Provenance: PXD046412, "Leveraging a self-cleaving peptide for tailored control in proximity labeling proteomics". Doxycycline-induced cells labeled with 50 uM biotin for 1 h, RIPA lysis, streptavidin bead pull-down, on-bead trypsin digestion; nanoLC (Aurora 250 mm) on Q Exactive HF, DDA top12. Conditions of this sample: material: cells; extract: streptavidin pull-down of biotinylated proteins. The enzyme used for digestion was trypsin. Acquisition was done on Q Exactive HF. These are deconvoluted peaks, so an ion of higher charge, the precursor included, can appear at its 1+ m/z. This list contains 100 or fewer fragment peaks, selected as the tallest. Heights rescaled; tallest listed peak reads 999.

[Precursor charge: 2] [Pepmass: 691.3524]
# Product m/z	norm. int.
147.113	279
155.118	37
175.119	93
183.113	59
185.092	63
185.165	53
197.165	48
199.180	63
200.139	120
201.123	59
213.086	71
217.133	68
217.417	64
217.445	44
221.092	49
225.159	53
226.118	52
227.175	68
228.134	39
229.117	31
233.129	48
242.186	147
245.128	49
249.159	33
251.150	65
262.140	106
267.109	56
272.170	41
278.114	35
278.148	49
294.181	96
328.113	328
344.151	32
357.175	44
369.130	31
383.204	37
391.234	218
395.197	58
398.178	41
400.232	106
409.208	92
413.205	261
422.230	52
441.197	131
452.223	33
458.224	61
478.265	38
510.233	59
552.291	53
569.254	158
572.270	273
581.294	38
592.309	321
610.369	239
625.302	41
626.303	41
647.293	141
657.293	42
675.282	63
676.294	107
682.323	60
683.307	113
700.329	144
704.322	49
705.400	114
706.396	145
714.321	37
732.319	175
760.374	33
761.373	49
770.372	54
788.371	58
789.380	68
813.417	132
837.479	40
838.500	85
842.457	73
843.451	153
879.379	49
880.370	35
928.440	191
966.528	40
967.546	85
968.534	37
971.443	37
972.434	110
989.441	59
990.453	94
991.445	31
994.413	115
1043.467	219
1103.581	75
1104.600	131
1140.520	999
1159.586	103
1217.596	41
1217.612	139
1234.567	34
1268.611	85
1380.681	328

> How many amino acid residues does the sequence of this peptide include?
Peptide length = 11 residues.

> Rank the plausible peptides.
LKPDDIQYFDK
Probability: 99%

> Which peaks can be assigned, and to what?
147.113 is y1; 262.140 is y2; 409.208 is y3; 572.270 is y4; 700.329 is y5; 813.417 is y6; 928.440 is y7; 1043.467 is y8; 1140.520 is y9; 1268.611 is y10; 242.186 is b2; 682.323 is y5-H2O; 683.307 is y5-NH3; 626.303 is y10-NH3 2+; 225.159 is b2-NH3; 328.113 is PDD internal; 357.175 is DIQ internal; 441.197 is PDDI internal; 569.254 is PDDIQ internal; 732.319 is PDDIQY internal

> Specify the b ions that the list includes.
b2.

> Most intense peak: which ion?
m/z 1140.520 corresponds to y9, i.e. the last 9 residues (PDDIQYFDK), charge 1+.

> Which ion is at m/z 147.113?
m/z 147.113 is due to y1, that is, the last residue (K), charge 1+.